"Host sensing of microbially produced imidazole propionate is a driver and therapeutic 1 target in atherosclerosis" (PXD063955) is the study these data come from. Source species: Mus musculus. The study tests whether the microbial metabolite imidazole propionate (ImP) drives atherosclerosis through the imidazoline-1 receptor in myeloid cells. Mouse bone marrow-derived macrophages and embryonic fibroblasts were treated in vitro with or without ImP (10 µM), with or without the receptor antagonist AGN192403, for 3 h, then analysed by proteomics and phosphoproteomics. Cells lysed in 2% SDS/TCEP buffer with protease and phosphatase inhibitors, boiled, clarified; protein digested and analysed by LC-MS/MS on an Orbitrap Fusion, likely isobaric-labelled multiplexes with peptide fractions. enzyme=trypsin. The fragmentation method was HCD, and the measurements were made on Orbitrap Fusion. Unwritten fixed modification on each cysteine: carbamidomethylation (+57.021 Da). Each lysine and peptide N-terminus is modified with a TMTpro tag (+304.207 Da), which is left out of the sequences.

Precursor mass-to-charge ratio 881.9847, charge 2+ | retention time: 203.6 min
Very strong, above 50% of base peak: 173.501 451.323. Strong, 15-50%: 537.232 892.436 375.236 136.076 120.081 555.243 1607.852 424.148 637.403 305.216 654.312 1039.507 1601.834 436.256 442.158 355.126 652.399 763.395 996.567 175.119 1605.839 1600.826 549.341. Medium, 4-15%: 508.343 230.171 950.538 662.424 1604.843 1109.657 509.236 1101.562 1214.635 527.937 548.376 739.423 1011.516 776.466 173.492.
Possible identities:
#1 MLLNVETPADVTR (0.90)
Modified residues: only the fixed ones
Chemical formula: C70[13C]7H132N18[15N]2O24S
Monoisotopic mass: 1761.9620 Da
Matched intensity: 18%
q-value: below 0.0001
Source protein: Ribosomal oxygenase 2 (Riox2, Q8CD15)
Location: 294-306
Organism: Mus musculus
Residues whose order the peaks leave open: V5-D10, V11-T12
Marked peaks: y1 = 175.119 | y3 = 375.236 | y10 = 1101.562 | y11 = 1214.635 | b1 = 436.256 | b2 = 549.341 | b3 = 662.424 | b4 = 776.466 | tag ion = 305.216